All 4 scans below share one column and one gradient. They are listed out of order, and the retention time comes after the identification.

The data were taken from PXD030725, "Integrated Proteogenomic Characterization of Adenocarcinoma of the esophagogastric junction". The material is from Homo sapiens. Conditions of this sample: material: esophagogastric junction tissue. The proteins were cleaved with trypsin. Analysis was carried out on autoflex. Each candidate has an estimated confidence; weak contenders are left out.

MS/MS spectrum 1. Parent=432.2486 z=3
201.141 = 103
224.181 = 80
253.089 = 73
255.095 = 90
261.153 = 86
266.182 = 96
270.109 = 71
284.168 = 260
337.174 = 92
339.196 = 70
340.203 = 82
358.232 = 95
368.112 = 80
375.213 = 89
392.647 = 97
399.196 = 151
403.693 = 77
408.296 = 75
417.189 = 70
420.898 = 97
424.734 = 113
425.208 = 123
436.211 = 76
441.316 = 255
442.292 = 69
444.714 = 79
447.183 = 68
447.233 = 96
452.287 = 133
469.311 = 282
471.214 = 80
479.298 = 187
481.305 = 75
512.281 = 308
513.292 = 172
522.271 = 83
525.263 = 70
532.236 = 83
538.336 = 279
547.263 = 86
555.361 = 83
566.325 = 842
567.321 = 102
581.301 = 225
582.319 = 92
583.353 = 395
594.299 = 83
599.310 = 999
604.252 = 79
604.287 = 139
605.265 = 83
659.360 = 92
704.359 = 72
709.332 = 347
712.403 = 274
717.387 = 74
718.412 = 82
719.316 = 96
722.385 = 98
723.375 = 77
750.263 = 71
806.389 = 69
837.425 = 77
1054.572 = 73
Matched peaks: 284.168 -> y2, 399.196 -> y3, 512.281 -> y4, 599.310 -> y5, 712.403 -> y6, 469.311 -> b4, 583.353 -> b5, 581.301 -> y5-H2O, 339.196 -> b3-NH3, 452.287 -> b4-NH3, 566.325 -> b5-NH3, 340.203 -> b6-NH3++, 441.316 -> a4, 555.361 -> a5
Top hit: KLNINISLDHK
Confidence in the match: 99%
Eluted at 31.9 min

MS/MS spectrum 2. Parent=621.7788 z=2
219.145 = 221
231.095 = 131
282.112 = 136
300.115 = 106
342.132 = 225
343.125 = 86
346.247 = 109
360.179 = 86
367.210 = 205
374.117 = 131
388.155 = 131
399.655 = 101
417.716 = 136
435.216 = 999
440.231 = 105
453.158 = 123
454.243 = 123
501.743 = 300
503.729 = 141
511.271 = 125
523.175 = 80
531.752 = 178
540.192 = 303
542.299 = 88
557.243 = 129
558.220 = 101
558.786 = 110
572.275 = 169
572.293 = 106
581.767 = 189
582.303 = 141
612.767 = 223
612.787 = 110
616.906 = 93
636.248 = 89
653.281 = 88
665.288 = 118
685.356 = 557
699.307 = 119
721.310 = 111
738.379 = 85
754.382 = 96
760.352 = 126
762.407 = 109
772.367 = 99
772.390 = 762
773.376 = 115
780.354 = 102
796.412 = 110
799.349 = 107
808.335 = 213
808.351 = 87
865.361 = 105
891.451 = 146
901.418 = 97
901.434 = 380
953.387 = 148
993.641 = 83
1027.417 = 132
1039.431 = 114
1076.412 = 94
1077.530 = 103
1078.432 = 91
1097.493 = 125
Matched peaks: 435.216 -> y5, 572.275 -> y6, 685.356 -> y7, 772.390 -> y8, 901.434 -> y9, 501.743 -> y10++, 342.132 -> b3, 808.351 -> b7, 865.361 -> b8, 1039.431 -> b10, 360.179 -> y4-H2O, 754.382 -> y8-H2O, 453.158 -> b4-H2O, 540.192 -> b5-H2O, 653.281 -> b6-H2O, 1078.432 -> b11-H2O, 612.767 -> precursor-H2O++, 231.095 -> internal ET
Top hit: [Gln->pyro-Glu]-QETESLHGSSGK
Confidence in the match: 99%
Eluted at 9.0 min

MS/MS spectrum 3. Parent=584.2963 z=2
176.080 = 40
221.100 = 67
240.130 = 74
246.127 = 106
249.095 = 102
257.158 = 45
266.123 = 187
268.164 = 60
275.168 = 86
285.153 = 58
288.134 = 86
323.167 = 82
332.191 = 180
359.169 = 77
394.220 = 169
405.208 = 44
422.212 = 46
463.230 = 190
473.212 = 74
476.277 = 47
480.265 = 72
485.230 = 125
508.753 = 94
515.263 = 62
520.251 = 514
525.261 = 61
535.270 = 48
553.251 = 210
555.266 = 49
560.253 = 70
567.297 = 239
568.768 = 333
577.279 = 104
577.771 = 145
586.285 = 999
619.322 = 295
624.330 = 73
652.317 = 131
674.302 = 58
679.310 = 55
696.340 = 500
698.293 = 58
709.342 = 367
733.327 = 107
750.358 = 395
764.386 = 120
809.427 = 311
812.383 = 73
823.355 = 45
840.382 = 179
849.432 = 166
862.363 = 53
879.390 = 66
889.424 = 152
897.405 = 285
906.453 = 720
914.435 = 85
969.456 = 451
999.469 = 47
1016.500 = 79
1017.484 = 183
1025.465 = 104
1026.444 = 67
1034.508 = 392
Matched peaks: 480.265 -> y4, 567.297 -> y5, 696.340 -> y6, 809.427 -> y7, 969.456 -> y8, 485.230 -> y8++, 359.169 -> b3, 679.310 -> y6-NH3
Top hit: VVC[Carbamidomethyl]LESAHPR
Confidence in the match: 99%
Eluted at 13.7 min

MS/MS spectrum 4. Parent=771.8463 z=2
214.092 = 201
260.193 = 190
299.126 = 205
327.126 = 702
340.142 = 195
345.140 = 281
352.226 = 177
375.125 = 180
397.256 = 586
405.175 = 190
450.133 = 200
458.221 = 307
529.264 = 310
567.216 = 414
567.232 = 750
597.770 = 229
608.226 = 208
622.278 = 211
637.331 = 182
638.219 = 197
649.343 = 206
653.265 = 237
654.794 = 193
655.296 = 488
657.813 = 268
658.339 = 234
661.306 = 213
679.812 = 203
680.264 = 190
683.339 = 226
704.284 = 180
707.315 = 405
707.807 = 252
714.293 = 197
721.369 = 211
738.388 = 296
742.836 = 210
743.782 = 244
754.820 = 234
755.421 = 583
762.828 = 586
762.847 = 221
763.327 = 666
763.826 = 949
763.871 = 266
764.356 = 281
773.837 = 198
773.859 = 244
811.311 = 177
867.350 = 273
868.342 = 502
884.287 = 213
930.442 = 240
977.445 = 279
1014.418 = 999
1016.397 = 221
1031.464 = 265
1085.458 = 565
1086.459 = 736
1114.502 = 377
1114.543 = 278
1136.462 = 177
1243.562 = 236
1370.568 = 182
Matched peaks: 567.232 -> y4, 704.284 -> y5, 867.350 -> y6, 1014.418 -> y7, 1085.458 -> y8, 707.315 -> y11++, 345.140 -> b3, 458.221 -> b4, 529.264 -> b5, 1136.462 -> b9, 654.794 -> y10-H2O++, 655.296 -> y10-NH3++, 327.126 -> b3-H2O, 762.828 -> precursor-H2O++, 763.327 -> precursor-NH3++, 608.226 -> internal FYHC[Carbamidomethyl], 763.826 -> precursor-NH3++ isotope, 1086.459 -> y8 isotope
Top hit: ESQLAFYHC[Carbamidomethyl]MEK
Confidence in the match: 90%
Eluted at 33.0 min